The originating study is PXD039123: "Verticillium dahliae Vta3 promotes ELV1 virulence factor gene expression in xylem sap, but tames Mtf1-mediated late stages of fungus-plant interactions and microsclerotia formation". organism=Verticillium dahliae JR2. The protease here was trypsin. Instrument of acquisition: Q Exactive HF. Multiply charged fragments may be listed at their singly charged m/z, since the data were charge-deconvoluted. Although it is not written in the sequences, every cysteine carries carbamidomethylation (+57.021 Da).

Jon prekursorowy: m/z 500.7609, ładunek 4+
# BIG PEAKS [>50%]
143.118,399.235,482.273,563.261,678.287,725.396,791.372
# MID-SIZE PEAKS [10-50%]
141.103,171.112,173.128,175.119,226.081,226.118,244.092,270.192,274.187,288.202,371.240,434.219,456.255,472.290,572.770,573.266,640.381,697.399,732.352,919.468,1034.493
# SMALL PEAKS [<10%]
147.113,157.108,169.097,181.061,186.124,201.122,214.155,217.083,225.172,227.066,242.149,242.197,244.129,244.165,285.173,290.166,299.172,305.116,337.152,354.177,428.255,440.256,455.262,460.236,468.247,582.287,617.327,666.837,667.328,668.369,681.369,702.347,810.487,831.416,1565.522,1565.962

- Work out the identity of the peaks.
  175.119 y1, 274.187 y2, 434.219 y3, 563.261 y4, 678.287 y5, 791.372 y6, 919.468 y7, 460.236 y7 2+, 1034.493 y8, 666.837 y11 2+, 702.347 y12 2+, 270.192 b2, 399.235 b3, 299.172 b5 2+, 668.369 b6, 725.396 b7, 157.108 y1-H2O, 572.770 y9-H2O 2+, 573.266 y9-NH3 2+, 482.273 b4-H2O, 290.166 b5-H2O 2+, 242.197 a2, 371.240 a3, 640.381 a6, 697.399 a7, 141.103 PA-CO internal, 143.118 GL-CO internal, 169.097 PA internal, 171.112 GL internal, 214.155 LQ-CO internal, 226.118 PAG internal, 242.149 LQ internal, 244.092 QD internal, 244.129 DK internal, 582.287 PAGLQD internal

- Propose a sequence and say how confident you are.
  RLETPAGLQDKIDECVR
How sure: 0.99

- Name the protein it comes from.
  Phosphoacetylglucosamine mutase (BJF96_g8476, A0AA45AIW7), residues 474 to 490 (shared; other genes: 1).